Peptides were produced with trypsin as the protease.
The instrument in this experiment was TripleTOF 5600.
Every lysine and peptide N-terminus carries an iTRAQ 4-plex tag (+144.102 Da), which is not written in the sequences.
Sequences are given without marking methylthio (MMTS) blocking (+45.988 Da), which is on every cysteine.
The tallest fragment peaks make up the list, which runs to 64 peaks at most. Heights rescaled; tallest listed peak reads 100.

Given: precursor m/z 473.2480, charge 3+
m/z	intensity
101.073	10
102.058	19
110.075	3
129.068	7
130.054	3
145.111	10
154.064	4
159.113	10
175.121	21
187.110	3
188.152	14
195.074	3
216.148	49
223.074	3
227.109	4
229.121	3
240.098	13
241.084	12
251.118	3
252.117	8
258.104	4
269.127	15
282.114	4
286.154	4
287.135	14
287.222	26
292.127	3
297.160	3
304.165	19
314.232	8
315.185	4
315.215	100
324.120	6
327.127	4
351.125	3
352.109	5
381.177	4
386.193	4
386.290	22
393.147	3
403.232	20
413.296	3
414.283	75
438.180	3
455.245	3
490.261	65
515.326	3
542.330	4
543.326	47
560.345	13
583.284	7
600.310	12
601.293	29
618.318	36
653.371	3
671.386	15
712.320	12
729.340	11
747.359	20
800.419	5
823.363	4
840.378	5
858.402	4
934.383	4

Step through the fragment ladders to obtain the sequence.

The 3+ precursor ion, m/z 473.2480, has neutral mass 1416.722 Da.

y series, C-terminal end first, starting from the mass of water plus a proton (19.018):
y1 175.121: +156.103 = R
y2 304.165: +129.044 = E
y3 403.232: +99.067 = V
y4 490.261: +87.029 = S
y5 618.318: +128.057 = Q
y6 747.359: +129.041 = E
Gap between the last y ion and the whole peptide (MH+): 670.37 = a gap that this step does not resolve

b series, read from the N-terminus, beginning at a proton (1.007):
b1 216.148: +215.141 = A with the terminal +144.10
b2 315.215: +99.067 = V
b3 414.283: +99.068 = V
b4 543.326: +129.043 = E
b5 671.386: +128.060 = Q
b6 800.419: +129.033 = E

Calculated mass 1416.733 Da; matched peptide AVVEQEQSVER.

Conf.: 0.99
Peak identities: 145.111 (whole tag), 159.113 (int SV-28), 175.121 (y1), 187.110 (int SV), 188.152 (a1), 216.148 (b1), 229.121 (int VE), 286.154 (y2-18), 287.135 (y2-17), 287.222 (a2), 304.165 (y2), 315.215 (b2), 386.290 (a3), 403.232 (y3), 414.283 (b3), 490.261 (y4), 543.326 (b4), 600.310 (y5-18), 601.293 (y5-17), 618.318 (y5), 653.371 (b5-18), 671.386 (b5), 729.340 (y6-18), 747.359 (y6), 800.419 (b6), 858.402 (y7-17)